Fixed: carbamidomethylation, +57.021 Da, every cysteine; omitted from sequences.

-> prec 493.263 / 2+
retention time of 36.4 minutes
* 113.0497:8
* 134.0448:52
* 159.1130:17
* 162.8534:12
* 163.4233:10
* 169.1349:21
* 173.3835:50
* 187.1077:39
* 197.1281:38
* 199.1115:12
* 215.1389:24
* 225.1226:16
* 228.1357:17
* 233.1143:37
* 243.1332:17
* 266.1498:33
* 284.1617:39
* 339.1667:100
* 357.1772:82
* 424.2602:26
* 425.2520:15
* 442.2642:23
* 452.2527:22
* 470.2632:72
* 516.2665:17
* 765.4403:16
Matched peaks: 134.0448 is y1 +D, 233.1143 is y2 +V, 516.2665 is y5 +PVS, 243.1332 is b2 +EI, 357.1772 is b3 +N, 470.2632 is b4 +L, 225.1226 is b2-H2O, 339.1667 is b3-H2O, 452.2527 is b4-H2O, 215.1389 is a2, 442.2642 is a4, 159.1130 is internal VS-CO, 169.1349 is internal PV-CO, 187.1077 is internal VS, 197.1281 is internal PV, 228.1357 is internal IN, 266.1498 is internal PVS-H2O, 284.1617 is internal PVS
Call: EINLPVSVD - 0.99
Modified residues: none; Elemental formula: C43H72N10O16; Bonds covered: 5 of 8; Taxon: Ferrimicrobium acidiphilum; Neutral mass: 984.511 Da; Cleavage: one end was not made by the enzyme; Residues whose order the peaks leave open: E1-I2, P5-S7

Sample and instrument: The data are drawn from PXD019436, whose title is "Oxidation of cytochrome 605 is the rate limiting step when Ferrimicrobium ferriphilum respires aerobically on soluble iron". Taxon: Ferrimicrobium acidiphilum DSM 19497. The sample: strain: DSM 19497; material: cells. For digestion, trypsin was used. Fragmentation by HCD; spectra measured on Orbitrap Fusion.